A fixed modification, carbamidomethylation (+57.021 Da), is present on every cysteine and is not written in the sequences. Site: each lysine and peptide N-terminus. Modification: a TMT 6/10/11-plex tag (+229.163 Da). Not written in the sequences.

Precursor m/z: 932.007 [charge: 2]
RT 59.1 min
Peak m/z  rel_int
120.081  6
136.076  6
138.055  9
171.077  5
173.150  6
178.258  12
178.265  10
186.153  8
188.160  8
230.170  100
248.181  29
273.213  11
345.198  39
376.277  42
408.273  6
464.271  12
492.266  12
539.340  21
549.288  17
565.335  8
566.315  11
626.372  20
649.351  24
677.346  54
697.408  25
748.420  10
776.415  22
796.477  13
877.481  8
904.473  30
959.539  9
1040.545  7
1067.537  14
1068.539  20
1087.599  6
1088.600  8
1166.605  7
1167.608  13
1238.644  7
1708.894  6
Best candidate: DFGQVQYVASYK
Chance of being right: 99%
Modified residues: only the fixed ones
Molecular formula: C81[13C]8H133N17[15N]2O24
Calculated mass: 1861.9980 Da
Intensity explained: 73%
Cleavages seen: 11 of 11
Measured neutral mass: 1861.999 Da
Residues the ladder does not order: none
Peak assignments:
120.081: immonium F
136.076: immonium Y
230.170: intact tag
345.198: b1
376.277: y1
464.271: a2
492.266: b2
539.340: y2
549.288: b3
626.372: y3
649.351: y9-NH3 2+
677.346: b4
697.408: y4
748.420: a5
776.415: b5
796.477: y5
904.473: b6
959.539: y6
1067.537: b7
1087.599: y7
1088.600: y7 M+1
1166.605: b8

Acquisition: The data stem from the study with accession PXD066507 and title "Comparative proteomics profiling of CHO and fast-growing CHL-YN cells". The biological material was derived from Cricetulus griseus. Recorded for this sample: tmt channels: CHO-K1-IgG cells, CHL-YN-IgG cells, lung tissue (triplicates); fraction: 12. Cleaved with trypsin. Spectra from Orbitrap Fusion Lumos, fragmentation method HCD.